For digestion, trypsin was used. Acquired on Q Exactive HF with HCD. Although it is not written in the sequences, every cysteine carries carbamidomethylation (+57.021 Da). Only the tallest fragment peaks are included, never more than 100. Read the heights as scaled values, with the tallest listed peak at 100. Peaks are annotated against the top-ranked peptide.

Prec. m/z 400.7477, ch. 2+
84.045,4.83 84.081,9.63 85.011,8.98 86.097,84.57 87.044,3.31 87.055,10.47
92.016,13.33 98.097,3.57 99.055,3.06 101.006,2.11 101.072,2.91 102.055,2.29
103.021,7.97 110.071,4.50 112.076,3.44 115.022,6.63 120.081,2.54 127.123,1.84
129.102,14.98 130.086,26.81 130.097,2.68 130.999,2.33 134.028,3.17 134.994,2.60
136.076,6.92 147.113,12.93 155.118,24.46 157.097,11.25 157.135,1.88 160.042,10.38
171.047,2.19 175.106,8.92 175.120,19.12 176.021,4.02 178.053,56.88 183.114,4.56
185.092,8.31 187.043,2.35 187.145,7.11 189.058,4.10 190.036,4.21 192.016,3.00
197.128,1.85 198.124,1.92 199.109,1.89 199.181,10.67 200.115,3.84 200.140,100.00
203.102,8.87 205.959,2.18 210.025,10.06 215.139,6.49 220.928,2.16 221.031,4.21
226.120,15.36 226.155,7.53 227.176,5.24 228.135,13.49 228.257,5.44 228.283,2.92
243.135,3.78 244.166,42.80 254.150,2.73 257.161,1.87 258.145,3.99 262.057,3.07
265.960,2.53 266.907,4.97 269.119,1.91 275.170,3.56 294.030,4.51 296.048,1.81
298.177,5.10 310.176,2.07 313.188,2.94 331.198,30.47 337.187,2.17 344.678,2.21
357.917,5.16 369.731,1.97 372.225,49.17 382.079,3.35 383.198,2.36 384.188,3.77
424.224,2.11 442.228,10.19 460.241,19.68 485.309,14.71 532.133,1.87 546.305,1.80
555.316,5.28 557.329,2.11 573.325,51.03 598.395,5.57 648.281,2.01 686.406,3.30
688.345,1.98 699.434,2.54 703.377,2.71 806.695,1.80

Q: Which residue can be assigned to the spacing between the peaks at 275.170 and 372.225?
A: For a gap of 97.055, the match is proline (P), with residue mass 97.053.

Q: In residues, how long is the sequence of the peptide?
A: 7 residues.

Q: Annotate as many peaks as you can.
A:
86.10 → Imm-L/I
372.23 → y3
130.09 → y1-NH3
129.10 → y1-H2O
485.31 → y4
147.11 → y1
84.08 → Imm-K-NH3
175.11 → a2
203.10 → b2
185.09 → b2-H2O
598.40 → y5
298.18 → b3-H2O
84.05 → Imm-Q-NH3
258.15 → y2-NH3
275.17 → y2
101.07 → Imm-Q
699.43 → y6
257.16 → y2-H2O

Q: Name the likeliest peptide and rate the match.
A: TTILPQK (almost certain)

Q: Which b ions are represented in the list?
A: b2.